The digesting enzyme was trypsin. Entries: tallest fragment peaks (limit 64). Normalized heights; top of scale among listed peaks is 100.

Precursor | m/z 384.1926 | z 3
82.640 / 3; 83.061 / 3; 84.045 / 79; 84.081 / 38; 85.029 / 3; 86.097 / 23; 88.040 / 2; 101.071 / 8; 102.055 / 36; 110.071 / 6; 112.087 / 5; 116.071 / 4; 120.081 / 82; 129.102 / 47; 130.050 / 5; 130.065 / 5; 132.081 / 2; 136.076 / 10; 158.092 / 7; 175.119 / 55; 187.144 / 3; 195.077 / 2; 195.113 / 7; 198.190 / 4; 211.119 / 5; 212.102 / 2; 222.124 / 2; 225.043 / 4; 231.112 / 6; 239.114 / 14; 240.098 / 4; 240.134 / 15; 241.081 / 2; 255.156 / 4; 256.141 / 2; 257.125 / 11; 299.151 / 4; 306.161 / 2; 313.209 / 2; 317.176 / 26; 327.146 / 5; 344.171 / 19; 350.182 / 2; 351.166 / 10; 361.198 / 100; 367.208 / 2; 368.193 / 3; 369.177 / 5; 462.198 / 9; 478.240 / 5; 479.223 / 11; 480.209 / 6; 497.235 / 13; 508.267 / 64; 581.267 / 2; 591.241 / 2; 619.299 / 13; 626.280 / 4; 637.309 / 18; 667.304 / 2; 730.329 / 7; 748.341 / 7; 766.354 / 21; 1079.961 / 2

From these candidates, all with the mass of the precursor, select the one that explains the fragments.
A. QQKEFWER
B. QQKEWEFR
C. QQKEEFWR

C, which is QQKEEFWR.

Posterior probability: 99%
Explained peaks: 361.198 y2+, 120.081 imm F, 84.045 imm E-H2O, 508.267 y3+, 175.119 y1+, 84.081 imm K-NH3, 102.055 imm E, 766.354 y5+, 344.171 y2-NH3+, 637.309 y4+, 239.114 b2-H2O+, 497.235 b4-NH3+, 619.299 y4-H2O+, 257.125 b2+, 101.071 a1+, 748.341 y5-H2O+, 158.092 y1-NH3+, 112.087 imm R-NH3, 626.280 b5-NH3+, 240.098 b2-NH3+, 368.193 b3-NH3+, 367.208 b3-H2O+